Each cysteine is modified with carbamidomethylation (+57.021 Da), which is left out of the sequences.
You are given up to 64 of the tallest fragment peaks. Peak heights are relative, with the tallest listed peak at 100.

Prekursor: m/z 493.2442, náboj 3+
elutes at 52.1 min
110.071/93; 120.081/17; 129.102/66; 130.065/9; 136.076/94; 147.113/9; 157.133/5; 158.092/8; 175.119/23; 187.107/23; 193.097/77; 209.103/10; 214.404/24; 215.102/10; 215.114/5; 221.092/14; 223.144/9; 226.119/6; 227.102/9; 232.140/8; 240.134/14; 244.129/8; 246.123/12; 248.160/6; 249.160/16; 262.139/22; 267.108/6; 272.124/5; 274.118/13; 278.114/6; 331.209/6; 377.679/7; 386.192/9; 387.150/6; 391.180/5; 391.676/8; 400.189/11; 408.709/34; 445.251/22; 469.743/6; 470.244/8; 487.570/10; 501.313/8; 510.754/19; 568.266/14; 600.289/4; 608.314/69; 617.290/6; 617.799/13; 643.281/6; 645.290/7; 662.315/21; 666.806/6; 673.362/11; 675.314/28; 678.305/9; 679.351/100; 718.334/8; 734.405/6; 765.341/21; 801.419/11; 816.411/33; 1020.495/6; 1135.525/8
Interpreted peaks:
175.119 y1
232.140 y2
331.209 y3
445.251 y4
608.314 y5
679.351 y6
816.411 y7
408.709 y7^2
1020.495 y9
510.754 y9^2
1135.525 y10
568.266 y10^2
617.799 y11^2
675.314 y12^2
244.129 b2
662.315 b6
400.189 b7^2
158.092 y1-NH3
215.114 y2-NH3
666.806 y12-NH3^2
226.119 b2-H2O
227.102 b2-NH3
645.290 b6-NH3
391.676 b7-NH3^2
487.570 precursor-NH3^3
187.107 int. DV-CO
209.103 int. HA
215.102 int. DV
272.124 int. VDG
278.114 int. YN
387.150 int. DVDG
110.071 H immonium
120.081 F immonium
136.076 Y immonium
Plausible peptides:
1. KDVDGFHAYNVGR: 99%
Chemical formula: C65H96N20O20
Mass error: -0.1 ppm
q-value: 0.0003
Stretches of unproven order: G5-F6

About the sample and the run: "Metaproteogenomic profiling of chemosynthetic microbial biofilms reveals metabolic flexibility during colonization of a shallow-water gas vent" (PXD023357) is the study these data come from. Recorded for this sample: organism: microbial mat metagenome (Epsilon- and Gammaproteobacteria); material: filamentous microbial biofilm; setting: shallow-water marine gas vent, about 3 m depth; extract: total protein, Laemmli buffer and urea, in-gel trypsin digest; method: label-free nanoLC-MS/MS, C18, Q Exactive HF, data-dependent acquisition. The proteins had been digested by trypsin.